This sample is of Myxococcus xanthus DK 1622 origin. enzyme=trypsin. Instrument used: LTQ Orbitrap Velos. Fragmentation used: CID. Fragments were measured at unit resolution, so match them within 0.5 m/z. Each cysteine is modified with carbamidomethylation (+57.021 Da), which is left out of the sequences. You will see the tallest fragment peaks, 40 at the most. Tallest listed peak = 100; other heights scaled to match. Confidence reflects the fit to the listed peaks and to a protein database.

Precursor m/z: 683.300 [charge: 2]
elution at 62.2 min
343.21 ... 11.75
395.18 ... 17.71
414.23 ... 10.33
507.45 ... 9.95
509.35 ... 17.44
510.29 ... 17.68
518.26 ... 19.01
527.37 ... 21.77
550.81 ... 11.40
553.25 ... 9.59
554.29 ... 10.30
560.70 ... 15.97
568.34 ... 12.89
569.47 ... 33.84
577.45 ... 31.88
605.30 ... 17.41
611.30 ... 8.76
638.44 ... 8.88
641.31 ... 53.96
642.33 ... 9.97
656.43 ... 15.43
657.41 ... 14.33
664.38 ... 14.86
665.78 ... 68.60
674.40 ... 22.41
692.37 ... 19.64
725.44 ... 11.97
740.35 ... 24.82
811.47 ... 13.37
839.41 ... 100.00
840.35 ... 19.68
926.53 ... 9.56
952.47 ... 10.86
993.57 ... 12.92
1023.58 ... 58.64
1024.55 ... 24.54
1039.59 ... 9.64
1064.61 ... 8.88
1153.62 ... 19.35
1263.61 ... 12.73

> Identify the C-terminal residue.
R, arginine.

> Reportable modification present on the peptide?
None.

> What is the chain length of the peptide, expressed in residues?
Residues: 12.

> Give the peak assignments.
y(3) at 395.18, y(4) at 510.29, y(5) at 641.31, y(6) at 740.35, y(7) at 811.47, y(8) at 926.53, y(9) at 1023.58, y(10)(2+) at 569.47, b(3) at 343.21, b(7) at 725.44, b(8)-NH3 at 839.41, a(5) at 527.37, parent-H2O(2+) at 674.40, y(5) isotope at 642.33, b(8)-NH3 isotope at 840.35, y(9) isotope at 1024.55

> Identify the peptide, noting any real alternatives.
LDNPDAVMDYGR (probable)

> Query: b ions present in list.
b3 and b7.